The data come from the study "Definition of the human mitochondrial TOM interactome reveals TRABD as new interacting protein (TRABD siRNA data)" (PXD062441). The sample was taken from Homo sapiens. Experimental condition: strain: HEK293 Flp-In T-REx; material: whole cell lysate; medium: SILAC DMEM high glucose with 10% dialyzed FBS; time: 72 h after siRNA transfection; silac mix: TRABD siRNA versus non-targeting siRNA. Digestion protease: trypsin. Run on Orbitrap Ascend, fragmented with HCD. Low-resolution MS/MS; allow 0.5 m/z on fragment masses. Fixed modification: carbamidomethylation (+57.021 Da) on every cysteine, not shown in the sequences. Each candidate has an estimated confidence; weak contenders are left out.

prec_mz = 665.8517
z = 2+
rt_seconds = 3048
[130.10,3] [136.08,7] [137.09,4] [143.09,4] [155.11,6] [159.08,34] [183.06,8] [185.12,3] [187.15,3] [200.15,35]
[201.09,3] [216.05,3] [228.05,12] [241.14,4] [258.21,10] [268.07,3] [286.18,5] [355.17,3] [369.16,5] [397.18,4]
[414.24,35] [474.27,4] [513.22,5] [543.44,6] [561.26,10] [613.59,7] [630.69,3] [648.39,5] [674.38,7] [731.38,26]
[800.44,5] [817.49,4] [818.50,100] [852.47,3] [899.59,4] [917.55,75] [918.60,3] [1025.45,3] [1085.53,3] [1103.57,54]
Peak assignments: y1+ at 185.12, y2+ at 286.18, y4+ at 474.27, y5+ at 561.26, y6+ at 674.38, y7+ at 731.38, y8+ at 818.50, y9+ at 917.55, y10+ at 1103.57, b2+ at 228.05, b3+ at 414.24, b4+ at 513.22, y3-H2O+ at 369.16, y8-H2O+ at 800.44, y9-H2O+ at 899.59, y10-H2O+ at 1085.53, b3-NH3+ at 397.18, a2+ at 200.15, imm W at 159.08, y9+ isotope at 918.60
Best candidate: NLWVSGLSSTTR[+10.0083]
Match confidence: secure
Also possible: none
Mods: a heavy SILAC label on R12 | Precursor error: -2.1 ppm | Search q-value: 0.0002 | Source protein: Scaffold attachment factor B2 (SAFB2, Q14151) | Species: Homo sapiens | Precursor neutral mass: 1329.689 Da